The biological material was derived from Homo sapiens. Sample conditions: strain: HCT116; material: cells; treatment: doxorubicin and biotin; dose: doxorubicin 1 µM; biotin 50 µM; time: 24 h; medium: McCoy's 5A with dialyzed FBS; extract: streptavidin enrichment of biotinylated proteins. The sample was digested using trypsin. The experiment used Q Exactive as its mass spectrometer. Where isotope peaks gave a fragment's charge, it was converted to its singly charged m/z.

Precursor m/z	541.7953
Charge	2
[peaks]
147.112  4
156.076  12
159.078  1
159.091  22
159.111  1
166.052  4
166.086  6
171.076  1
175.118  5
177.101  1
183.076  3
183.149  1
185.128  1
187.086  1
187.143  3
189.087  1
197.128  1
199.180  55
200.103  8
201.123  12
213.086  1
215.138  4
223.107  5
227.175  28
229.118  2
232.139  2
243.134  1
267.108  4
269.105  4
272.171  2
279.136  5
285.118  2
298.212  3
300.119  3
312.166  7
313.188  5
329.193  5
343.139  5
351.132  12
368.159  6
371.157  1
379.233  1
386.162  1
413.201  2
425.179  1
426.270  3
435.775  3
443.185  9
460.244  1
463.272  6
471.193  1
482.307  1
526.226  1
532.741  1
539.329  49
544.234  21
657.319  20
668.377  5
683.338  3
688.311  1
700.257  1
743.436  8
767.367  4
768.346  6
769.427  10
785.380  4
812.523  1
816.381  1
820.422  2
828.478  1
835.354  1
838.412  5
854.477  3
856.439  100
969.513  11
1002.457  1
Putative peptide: ILAQITGTEH
Reliability: 0.99
PTMs: none
Monoisotopic mass: 1081.5768 Da
Precursor mass error: -0.7 ppm
Matched intensity: 35%
Bonds covered: 8 of 9
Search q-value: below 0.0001
Protein: PDZ and LIM domain protein 5 (PDLIM5, Q96HC4)
Protein positions: 285-294
Organism: Homo sapiens
Precursor neutral mass: 1081.576 Da
Termini: one end was not made by the enzyme
Fragment assignments:
mz,ion
156.076,y1
285.118,y2
386.162,y3
443.185,y4
544.234,y5
657.319,y6
785.380,y7
227.175,b2
298.212,b3
426.270,b4
267.108,y2-H2O
368.159,y3-H2O
425.179,y4-H2O
526.226,y5-H2O
767.367,y7-H2O
768.346,y7-NH3
199.180,a2
313.188,int. LAQ